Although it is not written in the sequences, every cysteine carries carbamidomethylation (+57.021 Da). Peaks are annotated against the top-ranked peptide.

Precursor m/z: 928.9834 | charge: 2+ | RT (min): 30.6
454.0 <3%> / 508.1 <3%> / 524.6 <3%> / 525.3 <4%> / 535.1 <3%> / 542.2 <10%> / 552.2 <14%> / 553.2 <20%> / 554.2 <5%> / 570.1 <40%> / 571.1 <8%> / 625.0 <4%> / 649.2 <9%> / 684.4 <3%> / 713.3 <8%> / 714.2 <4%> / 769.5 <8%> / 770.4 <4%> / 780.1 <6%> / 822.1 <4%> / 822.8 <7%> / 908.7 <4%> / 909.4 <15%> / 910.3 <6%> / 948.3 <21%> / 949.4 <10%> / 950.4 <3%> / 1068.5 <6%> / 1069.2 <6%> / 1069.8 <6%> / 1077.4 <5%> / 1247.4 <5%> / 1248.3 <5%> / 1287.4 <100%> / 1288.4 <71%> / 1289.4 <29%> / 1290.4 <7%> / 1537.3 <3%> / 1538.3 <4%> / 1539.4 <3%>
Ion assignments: 1287.4 -> y11+, 1288.4 -> y11+ isotope, 570.1 -> b6+, 948.3 -> y8+, 553.2 -> b6-NH3+, 909.4 -> b9+, 552.2 -> b6-H2O+, 949.4 -> y8+ isotope, 542.2 -> a6+, 649.2 -> b7-H2O+, 571.1 -> b6+ isotope, 910.3 -> b9+ isotope, 780.1 -> b8+, 1077.4 -> y9+, 554.2 -> b6-NH3+ isotope
Rank 1: NVEGGIPLEPFMDGLLR (prob. 0.90)
Mods: none
Error: +1.1 ppm
Explained intensity: 71%
Bond coverage: 3 of 16
Protein match: Probable potassium transport system protein Kup (kup, A0A2P4RCX7)
Residues the ladder does not order: N1-I6, P7-L8, P10-R17

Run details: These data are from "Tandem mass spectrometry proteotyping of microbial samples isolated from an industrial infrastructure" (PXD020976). The digest was prepared with trypsin. The peptides were measured on LTQ Orbitrap. Fragment tolerance: 0.5 m/z.